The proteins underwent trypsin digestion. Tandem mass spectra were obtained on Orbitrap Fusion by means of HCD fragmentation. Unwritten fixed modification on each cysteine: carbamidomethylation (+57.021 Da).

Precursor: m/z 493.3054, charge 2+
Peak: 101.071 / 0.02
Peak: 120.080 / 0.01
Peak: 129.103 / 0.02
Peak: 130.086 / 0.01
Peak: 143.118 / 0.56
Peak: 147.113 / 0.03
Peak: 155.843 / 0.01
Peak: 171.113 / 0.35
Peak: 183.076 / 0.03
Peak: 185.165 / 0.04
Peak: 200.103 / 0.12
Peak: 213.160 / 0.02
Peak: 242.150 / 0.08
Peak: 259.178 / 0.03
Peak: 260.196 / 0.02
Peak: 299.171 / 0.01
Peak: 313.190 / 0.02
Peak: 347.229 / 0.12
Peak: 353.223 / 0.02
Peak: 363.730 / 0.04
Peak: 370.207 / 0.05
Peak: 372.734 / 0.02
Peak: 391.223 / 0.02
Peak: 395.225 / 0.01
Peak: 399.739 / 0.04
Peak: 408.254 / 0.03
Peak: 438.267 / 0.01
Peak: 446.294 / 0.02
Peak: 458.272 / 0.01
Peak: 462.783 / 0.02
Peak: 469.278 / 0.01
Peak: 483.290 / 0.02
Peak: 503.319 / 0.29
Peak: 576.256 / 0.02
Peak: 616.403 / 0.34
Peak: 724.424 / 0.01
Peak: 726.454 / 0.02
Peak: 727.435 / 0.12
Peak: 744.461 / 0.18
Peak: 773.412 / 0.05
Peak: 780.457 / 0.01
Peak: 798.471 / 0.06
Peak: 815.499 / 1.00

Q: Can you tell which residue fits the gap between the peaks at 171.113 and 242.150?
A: Observed difference: 71.037. Matching residue: alanine (A). Residue mass: 71.037.

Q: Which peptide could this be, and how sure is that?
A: AVAQLGVSLK
Probability correct: 99%

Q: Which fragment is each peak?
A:
815.499 → y8
143.118 → a2
171.113 → b2
616.403 → y6
503.319 → y5
744.461 → y7
200.103 → AQ internal
347.229 → y3
727.435 → y7-NH3
242.150 → b3
798.471 → y8-NH3
370.207 → b4
363.730 → y7-H2O++
399.739 → y8-NH3++
408.254 → y8++
147.113 → y1
313.190 → AQL internal
726.454 → y7-H2O
260.196 → y2
372.734 → y7++
101.071 → imm. Q
446.294 → y4
483.290 → b5
129.103 → y1-H2O
299.171 → VAQ internal
130.086 → y1-NH3

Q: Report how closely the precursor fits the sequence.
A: The theoretical m/z is 493.3057, which gives an error of -0.5 ppm.